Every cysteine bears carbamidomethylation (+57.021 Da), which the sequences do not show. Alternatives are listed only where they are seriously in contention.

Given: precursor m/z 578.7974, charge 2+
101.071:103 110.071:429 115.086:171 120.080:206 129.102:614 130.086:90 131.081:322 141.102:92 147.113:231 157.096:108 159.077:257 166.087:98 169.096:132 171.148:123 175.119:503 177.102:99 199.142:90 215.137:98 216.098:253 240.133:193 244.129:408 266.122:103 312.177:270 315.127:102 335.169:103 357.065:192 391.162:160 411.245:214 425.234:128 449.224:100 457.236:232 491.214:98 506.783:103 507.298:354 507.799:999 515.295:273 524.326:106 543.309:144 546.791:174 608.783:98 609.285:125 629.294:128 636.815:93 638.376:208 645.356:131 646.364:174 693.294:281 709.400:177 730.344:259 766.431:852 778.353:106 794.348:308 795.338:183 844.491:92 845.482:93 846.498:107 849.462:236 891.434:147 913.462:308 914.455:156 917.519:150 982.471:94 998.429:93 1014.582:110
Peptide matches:
1. SGVM[+15.9949]GANIVHR	0.99
PTMs: oxidation on M4; Theoretical neutral mass: 1155.5819 Da; Error: -1.4 ppm; Share of listed intensity explained: 35%; Neutral mass: 1155.580 Da
Marked peaks: y7 at 766.431, y1 at 175.119, imm(H) at 110.071, b3 at 244.129, y4-17 at 507.298, y8 at 913.462, y2 at 312.177, y8-64 at 849.462, y8^2+ at 457.236, y3 at 411.245, y5 at 638.376, y6 at 709.400, b4 at 391.162, y8-64^2+ at 425.234, y4 at 524.326, b10 at 982.471

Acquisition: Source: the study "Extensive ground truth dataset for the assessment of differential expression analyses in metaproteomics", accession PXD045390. Digestion protease: trypsin. Acquisition: HCD on Orbitrap Exploris 480.